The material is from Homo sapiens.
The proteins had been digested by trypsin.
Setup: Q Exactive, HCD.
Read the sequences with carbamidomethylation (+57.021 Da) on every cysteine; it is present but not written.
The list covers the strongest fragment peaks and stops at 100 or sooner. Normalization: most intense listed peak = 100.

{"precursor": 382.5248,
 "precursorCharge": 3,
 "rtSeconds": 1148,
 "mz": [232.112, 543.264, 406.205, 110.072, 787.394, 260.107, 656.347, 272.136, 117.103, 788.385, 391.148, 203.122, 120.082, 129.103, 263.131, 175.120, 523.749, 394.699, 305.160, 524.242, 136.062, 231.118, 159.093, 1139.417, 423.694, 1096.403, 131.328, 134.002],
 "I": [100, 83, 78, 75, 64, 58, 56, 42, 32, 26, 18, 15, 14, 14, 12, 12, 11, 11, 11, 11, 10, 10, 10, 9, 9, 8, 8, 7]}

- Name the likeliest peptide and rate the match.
  * VCVMIHSGSR: 0.99

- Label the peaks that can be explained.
  y1 (175.120); y4 (406.205); y5 (543.264); y5++ (272.136); y6 (656.347); y7 (787.394); y9++ (523.749); b2 (260.107); y5-H2O++ (263.131); a2 (232.112); int VM-CO (203.122); int VM (231.118); int CVM (391.148); imm(H) (110.072)

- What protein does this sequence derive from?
  RNA-splicing ligase RtcB homolog (RTCB, Q9Y3I0), residues 254 to 263.